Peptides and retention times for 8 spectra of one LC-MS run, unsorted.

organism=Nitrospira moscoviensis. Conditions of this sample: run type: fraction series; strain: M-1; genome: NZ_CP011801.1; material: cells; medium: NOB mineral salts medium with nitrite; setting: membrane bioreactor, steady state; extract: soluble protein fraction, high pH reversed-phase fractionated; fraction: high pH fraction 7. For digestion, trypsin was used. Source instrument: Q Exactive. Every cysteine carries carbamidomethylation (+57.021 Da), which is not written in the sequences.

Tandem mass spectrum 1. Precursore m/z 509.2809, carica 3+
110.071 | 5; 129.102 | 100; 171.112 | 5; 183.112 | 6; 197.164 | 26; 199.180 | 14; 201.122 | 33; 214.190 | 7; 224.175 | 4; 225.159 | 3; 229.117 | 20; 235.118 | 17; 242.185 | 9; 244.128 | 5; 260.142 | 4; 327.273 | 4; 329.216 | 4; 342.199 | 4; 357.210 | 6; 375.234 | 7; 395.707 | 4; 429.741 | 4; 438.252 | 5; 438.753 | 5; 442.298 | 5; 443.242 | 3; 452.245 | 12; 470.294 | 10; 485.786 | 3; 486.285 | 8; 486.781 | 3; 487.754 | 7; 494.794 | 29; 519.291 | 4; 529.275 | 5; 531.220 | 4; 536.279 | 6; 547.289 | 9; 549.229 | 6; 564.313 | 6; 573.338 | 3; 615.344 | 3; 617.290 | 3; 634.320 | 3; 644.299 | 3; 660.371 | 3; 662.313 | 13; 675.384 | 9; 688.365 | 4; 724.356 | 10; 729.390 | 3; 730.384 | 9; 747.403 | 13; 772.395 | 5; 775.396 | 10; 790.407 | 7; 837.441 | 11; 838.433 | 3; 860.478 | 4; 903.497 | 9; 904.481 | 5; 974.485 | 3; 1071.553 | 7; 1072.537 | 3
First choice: IDLLPHLSFDVTR (confidence 0.99)
Annotated peaks: imm(H) 110.071 | a2 201.122 | b2 229.117 | b3 342.199 | y3 375.234 | y8^2+ 487.754 | y9^2+ 536.279 | y6 724.356 | y7 837.441 | y9 1071.553
Retention time: 85.6 min

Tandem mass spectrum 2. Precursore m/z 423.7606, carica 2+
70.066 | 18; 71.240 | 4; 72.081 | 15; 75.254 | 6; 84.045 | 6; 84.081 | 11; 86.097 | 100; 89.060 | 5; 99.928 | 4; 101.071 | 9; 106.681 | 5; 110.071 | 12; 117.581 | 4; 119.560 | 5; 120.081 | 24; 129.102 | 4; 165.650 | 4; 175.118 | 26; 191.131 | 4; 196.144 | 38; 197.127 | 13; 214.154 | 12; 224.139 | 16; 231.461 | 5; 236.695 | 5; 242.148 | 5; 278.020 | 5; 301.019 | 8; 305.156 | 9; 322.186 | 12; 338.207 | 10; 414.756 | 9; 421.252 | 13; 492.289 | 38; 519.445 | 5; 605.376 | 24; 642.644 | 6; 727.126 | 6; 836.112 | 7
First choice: QLLAVFR (confidence 0.99)
Annotated peaks: imm(V) 72.081 | imm(Q-NH3) 84.045 | imm(L/I) 86.097 | a1 101.071 | imm(F) 120.081 | y1 175.118 | a2 214.154 | b2-H2O 224.139 | b2 242.148 | y2-NH3 305.156 | y2 322.186 | b3-NH3 338.207 | parent-H2O^2+ 414.756 | y3 421.252 | y4 492.289 | y5 605.376
Retention time: 53.6 min

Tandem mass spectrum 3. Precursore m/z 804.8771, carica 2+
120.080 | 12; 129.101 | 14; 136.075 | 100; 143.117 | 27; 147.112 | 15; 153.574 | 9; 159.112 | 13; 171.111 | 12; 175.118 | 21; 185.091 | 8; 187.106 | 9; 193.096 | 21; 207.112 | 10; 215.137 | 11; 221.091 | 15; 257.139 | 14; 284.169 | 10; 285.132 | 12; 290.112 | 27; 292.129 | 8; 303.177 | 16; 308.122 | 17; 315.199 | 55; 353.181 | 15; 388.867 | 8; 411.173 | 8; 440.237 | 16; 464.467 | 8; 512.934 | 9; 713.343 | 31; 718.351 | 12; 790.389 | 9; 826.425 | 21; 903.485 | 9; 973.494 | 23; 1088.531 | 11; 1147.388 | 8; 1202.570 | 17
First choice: GYSVNDFLSWHQR (confidence 0.99)
Annotated peaks: imm(F) 120.080 | imm(Y) 136.075 | int SV-CO 159.112 | y1 175.118 | int SV 187.106 | a2 193.096 | b2 221.091 | b3-H2O 290.112 | y2 303.177 | b3 308.122 | int SWH 411.173 | y3 440.237 | y5 713.343 | y6 826.425 | y7 973.494 | y8 1088.531 | y9 1202.570
Retention time: 73.5 min

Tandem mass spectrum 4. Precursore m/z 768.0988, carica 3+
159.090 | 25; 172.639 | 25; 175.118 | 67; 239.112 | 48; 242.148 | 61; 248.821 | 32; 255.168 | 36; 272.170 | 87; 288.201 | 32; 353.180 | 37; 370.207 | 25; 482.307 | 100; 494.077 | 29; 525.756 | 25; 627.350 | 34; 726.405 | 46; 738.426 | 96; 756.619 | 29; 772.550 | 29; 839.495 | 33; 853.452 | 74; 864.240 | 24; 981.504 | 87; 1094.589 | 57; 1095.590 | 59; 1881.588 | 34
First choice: DKQALAVLQQLLQDQQPLPR (confidence 0.99)
Annotated peaks: y1 175.118 | int LQ 242.148 | y2 272.170 | int LQQ 370.207 | y4 482.307 | b6 627.350 | b7 726.405 | y6 738.426 | b8 839.495 | y7 853.452 | y8 981.504 | y9 1094.589 | y9 isotope 1095.590
Retention time: 99.1 min

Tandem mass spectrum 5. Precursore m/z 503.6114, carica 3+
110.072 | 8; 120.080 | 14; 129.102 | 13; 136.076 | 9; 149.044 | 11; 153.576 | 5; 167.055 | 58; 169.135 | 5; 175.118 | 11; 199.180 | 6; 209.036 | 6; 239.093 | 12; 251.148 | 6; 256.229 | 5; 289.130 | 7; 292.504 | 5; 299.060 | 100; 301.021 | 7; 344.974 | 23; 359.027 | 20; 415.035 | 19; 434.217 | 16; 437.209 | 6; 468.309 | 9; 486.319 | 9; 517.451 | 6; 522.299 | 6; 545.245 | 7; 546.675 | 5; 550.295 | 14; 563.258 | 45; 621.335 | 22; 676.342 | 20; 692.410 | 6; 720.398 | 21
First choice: GELHLAVLIEQMR (confidence 0.99)
Annotated peaks: imm(H) 110.072 | y1 175.118 | y2-NH3 289.130 | y3 434.217 | b4 437.209 | a5 522.299 | y4-H2O 545.245 | b5 550.295 | y4 563.258 | b6 621.335 | y5 676.342 | a7 692.410 | b7 720.398
Retention time: 77.5 min

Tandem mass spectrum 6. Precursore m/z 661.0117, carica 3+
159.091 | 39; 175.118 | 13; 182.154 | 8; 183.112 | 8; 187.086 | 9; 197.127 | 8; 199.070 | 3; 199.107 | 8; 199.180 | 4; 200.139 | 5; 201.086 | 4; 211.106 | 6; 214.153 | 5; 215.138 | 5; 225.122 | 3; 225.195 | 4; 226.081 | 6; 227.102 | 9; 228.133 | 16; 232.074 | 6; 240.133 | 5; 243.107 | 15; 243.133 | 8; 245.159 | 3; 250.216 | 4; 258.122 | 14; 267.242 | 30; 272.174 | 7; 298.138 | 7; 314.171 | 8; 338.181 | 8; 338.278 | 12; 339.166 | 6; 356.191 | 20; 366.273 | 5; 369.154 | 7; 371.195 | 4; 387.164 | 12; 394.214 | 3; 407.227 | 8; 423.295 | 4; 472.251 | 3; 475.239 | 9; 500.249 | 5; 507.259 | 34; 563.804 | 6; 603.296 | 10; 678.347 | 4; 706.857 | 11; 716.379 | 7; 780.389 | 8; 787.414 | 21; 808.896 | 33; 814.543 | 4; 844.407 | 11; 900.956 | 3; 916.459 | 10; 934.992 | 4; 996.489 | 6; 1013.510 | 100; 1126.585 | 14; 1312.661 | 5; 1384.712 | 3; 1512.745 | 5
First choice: INQIEAWLPEALQHYR (confidence 0.99)
Annotated peaks: imm(W) 159.091 | y1 175.118 | int PE-CO 199.107 | a2 200.139 | int EA 201.086 | b2-NH3 211.106 | int IE-CO 215.138 | int IE-H2O 225.122 | int PE 227.102 | b2 228.133 | int NQ 243.107 | int IE 243.133 | int AW 258.122 | int PEA 298.138 | int IEA 314.171 | y2 338.181 | b3-NH3 339.166 | b3 356.191 | int EAW-H2O 369.154 | int EAW 387.164 | y6^2+ 394.214 | y3 475.239 | int IEAW 500.249 | y8^2+ 507.259 | y9^2+ 563.804 | y4 603.296 | y5 716.379 | y6 787.414 | y7 916.459 | y8-NH3 996.489 | y8 1013.510 | y9 1126.585 | y10 1312.661 | y12 1512.745
Retention time: 90.0 min

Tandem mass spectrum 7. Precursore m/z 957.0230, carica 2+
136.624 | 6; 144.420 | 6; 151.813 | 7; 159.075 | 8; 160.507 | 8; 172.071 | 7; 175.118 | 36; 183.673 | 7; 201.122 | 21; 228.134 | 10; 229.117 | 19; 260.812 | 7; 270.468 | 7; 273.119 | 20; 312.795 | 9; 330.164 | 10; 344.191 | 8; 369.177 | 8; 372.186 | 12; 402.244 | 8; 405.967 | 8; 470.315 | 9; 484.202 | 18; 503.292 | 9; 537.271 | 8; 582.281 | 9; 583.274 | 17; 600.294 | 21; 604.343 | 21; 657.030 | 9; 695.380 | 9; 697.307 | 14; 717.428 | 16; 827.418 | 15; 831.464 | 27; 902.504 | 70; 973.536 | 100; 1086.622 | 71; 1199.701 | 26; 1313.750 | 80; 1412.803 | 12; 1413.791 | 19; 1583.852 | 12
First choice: DLTGNVNLLAANLTTQVR (confidence 0.99)
Annotated peaks: int TG 159.075 | int GN 172.071 | y1 175.118 | a2 201.122 | int NL 228.134 | b2 229.117 | int TGN 273.119 | b3 330.164 | b4-H2O 369.177 | int TGNV 372.186 | y3 402.244 | b5-NH3 484.202 | y4 503.292 | b6-H2O 582.281 | b6-NH3 583.274 | b6 600.294 | y5 604.343 | b7-NH3 697.307 | y6 717.428 | b8 827.418 | y7 831.464 | y8 902.504 | y9 973.536 | y10 1086.622 | y11 1199.701 | y12 1313.750 | y13 1412.803
Retention time: 94.7 min

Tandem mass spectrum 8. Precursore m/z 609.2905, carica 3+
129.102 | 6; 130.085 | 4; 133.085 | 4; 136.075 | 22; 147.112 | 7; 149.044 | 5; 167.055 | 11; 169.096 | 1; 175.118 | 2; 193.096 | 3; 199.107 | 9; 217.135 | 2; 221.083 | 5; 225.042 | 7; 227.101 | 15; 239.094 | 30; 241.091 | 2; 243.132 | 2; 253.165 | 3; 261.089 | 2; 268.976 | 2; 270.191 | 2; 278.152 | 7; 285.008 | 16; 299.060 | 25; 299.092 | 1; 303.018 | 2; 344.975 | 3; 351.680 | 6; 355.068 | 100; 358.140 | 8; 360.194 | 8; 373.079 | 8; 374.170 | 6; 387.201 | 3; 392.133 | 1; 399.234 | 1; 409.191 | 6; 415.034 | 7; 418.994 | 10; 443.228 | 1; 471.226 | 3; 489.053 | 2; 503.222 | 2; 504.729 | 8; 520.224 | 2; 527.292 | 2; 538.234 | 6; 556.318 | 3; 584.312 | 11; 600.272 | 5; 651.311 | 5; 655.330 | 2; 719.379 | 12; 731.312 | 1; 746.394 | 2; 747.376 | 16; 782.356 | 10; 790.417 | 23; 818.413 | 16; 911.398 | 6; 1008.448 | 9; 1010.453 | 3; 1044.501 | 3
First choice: LREQGYAPEMIEMMK (confidence 0.99)
Annotated peaks: y1-H2O 129.102 | y1-NH3 130.085 | imm(Y) 136.075 | y1 147.112 | b2-NH3 253.165 | b2 270.191 | y2 278.152 | int PEM 358.140 | int EMI 374.170 | b3 399.234 | y3 409.191 | int REQG 471.226 | y8^2+ 504.729 | y4-H2O 520.224 | b4 527.292 | y4 538.234 | a5 556.318 | b5 584.312 | y5 651.311 | a6 719.379 | int PEMIEM 731.312 | b6 747.376 | y6 782.356 | a7 790.417 | b7 818.413 | y7 911.398 | y8 1008.448 | b9 1044.501
Retention time: 64.1 min